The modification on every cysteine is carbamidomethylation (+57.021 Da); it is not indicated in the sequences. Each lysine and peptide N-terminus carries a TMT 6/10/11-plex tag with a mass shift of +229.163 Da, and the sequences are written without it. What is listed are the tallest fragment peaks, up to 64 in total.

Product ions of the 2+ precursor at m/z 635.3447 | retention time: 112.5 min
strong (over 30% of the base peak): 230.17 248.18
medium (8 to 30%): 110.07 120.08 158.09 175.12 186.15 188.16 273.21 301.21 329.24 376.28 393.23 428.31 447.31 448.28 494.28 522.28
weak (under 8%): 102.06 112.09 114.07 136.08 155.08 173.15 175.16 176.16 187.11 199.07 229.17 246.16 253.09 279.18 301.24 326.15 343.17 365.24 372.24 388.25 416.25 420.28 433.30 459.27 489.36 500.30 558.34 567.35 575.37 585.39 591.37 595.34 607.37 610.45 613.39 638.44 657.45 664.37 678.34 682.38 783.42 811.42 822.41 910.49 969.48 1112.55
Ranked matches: {"AFFSEVNAR": 0.99}
Modified residues: only the fixed ones
Formula: C55[13C]4H89N14[15N]O16
Calculated monoisotopic mass: 1268.6716 Da
Cleavages seen: 8 of 8
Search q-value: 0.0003
Observed mass: 1268.675 Da
Stretches of unproven order: none
Assigned peaks: 230.17 = tag ion; 301.21 = b1; 175.12 = y1; 273.21 = a1; 120.08 = F immonium; 448.28 = b2; 158.09 = y1-17; 811.42 = b5; 595.34 = b3; 459.27 = y4; 343.17 = y3-17; 420.28 = a2; 682.38 = b4; 246.16 = y2; 112.09 = R-17 immonium; 783.42 = a5; 567.35 = a3; 969.48 = y8; 664.37 = b4-18; 910.49 = b6; 822.41 = y7; 102.06 = E immonium

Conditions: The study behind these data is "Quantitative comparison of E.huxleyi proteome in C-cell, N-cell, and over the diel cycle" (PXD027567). This one is from Emiliania huxleyi. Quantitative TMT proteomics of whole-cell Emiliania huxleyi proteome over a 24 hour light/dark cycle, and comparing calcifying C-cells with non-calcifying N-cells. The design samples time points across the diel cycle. Cells sonicated in SDS buffer, FASP/on-filter tryptic digest, TMT labelling, C18 desalting; nanoLC (EASY-nLC 1000, C18, 4 h gradient) on Q Exactive HF. Proteins were cut into peptides with trypsin. The instrument was Q Exactive HF, and the fragmentation method was HCD.